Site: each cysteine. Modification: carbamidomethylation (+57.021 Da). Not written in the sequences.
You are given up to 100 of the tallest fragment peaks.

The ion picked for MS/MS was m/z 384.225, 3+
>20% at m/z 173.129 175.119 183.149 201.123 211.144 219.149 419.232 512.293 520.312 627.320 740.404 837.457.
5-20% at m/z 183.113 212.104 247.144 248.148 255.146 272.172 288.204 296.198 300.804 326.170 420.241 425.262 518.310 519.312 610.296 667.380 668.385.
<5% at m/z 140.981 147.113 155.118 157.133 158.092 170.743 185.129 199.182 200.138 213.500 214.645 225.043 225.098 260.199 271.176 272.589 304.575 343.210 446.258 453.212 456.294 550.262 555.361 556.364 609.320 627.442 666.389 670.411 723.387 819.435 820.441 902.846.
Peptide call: ISIPLDSHLR
Assignment confidence: 99%
Mods: none
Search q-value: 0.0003
Precursor neutral mass: 1149.653 Da
Annotation: 158.092 y1-NH3, 173.129 a2, 175.119 y1, 183.113 b2-H2O, 183.149 IP-CO internal, 201.123 b2, 211.144 IP internal, 225.098 SH internal, 271.176 y2-NH3, 288.204 y2, 296.198 b3-H2O, 326.170 PLD internal, 419.232 y7++, 425.262 y3, 453.212 LDSH internal, 512.293 y4, 550.262 PLDSH internal, 610.296 y5-NH3, 627.320 y5, 740.404 y6, 837.457 y7

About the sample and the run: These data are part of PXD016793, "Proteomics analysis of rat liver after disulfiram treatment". In terms of species, the sample is from Rattus norvegicus. Conditions of this sample: strain: Sprague-Dawley; material: liver; treatment: none (standard diet alone); dose: 0 mg/kg body weight; medium: standard diet; time: 12 weeks. The protein sample was treated with trypsin for digestion. The instrument in this experiment was Q Exactive; ions were fragmented by HCD.